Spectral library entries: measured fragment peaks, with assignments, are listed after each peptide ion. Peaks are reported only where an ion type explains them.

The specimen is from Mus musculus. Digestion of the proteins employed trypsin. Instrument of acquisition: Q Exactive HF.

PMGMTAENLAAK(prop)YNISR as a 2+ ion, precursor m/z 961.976
136.076 305 imm Y
201.106 547 a2
229.099 504 b2
286.122 902 b3
652.344 524 y5
907.501 999 y7
978.532 952 y8
1091.620 548 y9
1205.664 474 y10
1206.668 477 y10 M+1
1334.709 531 y11
1405.716 733 y12
1506.778 922 y13
Match confidence: 90%